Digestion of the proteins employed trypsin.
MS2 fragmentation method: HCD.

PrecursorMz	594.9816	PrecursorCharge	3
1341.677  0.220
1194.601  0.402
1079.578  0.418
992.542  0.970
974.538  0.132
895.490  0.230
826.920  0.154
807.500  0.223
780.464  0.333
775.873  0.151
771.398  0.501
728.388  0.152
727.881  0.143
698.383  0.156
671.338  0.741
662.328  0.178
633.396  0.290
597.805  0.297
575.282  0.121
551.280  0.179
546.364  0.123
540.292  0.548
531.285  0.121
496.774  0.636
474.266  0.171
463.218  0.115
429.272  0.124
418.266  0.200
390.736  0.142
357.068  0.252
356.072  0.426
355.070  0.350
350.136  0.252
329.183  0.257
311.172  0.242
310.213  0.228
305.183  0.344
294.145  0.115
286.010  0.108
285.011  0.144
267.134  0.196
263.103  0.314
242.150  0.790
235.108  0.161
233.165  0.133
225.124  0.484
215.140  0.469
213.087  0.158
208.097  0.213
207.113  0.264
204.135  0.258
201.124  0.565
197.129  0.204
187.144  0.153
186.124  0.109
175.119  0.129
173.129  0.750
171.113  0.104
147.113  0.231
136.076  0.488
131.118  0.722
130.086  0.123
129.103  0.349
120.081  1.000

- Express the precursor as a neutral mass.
  Neutral mass: 1781.923 Da; formula: (m/z − 1.00728) × 3.

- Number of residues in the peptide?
  Residue count: 16.

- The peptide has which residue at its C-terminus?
  Lysine (K)

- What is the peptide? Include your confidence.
  LQSLFDSPDFSKITGK
Posterior probability: 0.99

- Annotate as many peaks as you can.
  y1: 147.113
y2: 204.135
y3: 305.183
y4: 418.266
y5: 546.364
y6: 633.396
y7: 780.464
y7^2: 390.736
y8: 895.490
y9: 992.542
y9^2: 496.774
y10: 1079.578
y10^2: 540.292
y11: 1194.601
y11^2: 597.805
y12: 1341.677
y12^2: 671.338
y13^2: 727.881
y14^2: 771.398
b2: 242.150
b3: 329.183
y1-H2O: 129.103
y1-NH3: 130.086
y2-H2O: 186.124
y4-NH3^2: 201.124
y9-H2O: 974.538
y10-H2O^2: 531.285
y12-H2O^2: 662.328
y15-NH3^2: 826.920
b2-NH3: 225.124
b3-H2O: 311.172
int. IT-CO: 187.144
int. IT-H2O: 197.129
int. FS-CO: 207.113
int. PD: 213.087
int. IT: 215.140
int. FS: 235.108
int. FD: 263.103
int. FDS: 350.136
int. SLFD: 463.218
int. PDFSK: 575.282
imm F: 120.081
y13^2 iso1: 728.388

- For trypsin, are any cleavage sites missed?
  The count is 1, after K12.